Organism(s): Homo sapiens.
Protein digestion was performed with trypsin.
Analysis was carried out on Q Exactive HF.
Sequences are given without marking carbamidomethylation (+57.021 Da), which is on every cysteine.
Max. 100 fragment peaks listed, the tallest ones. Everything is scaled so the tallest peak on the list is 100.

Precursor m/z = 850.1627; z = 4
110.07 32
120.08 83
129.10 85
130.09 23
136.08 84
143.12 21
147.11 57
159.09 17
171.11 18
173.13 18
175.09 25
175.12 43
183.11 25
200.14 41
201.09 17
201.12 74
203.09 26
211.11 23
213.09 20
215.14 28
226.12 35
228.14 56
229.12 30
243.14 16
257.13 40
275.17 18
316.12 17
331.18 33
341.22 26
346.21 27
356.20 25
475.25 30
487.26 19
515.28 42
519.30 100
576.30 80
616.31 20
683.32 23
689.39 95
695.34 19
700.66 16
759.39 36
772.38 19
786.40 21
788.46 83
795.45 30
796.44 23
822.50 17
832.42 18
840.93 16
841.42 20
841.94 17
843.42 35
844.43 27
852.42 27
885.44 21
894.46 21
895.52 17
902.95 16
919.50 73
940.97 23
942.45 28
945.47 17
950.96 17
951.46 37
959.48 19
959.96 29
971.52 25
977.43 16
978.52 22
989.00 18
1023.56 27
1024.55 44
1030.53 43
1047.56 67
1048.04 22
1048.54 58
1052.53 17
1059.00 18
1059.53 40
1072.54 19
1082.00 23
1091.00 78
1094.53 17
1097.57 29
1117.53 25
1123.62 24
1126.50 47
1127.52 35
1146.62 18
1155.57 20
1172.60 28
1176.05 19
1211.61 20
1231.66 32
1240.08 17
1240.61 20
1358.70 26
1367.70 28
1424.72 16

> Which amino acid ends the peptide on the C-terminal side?
That is lysine (K).

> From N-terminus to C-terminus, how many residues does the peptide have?
29 residues.

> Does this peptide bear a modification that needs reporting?
Yes, report oxidation on M17.

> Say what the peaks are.
147.11,y1 +K
275.17,y2 +Q
346.21,y3 +A
475.25,y4 +E
576.30,y5 +T
689.39,y6 +I
788.46,y7 +V
919.50,y8 +M
1047.56,y9 +Q
1146.62,y10 +V
229.12,b2 +EV
942.45,b8
852.42,b14^2
902.95,b15^2 +T
959.96,b16^2 +N
1091.00,b18^2 +M(ox)D
1126.50,b19^2 +A
1176.05,b20^2 +V
1240.08,b21^2 +Q
129.10,y1-18
130.09,y1-17
1030.53,y9-17
515.28,y9-18^2
211.11,b2-18
1052.53,b9-18
1424.72,b12-17
786.40,b13-17^2
843.42,b14-18^2
950.96,b16-18^2
951.46,b16-17^2
1082.00,b18-18^2
201.12,a2
316.12,internal EGE
120.08,imm F

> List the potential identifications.
EVEGELERKELEFDTNM(ox)DAVQMVITEAQK
ID confidence: 99%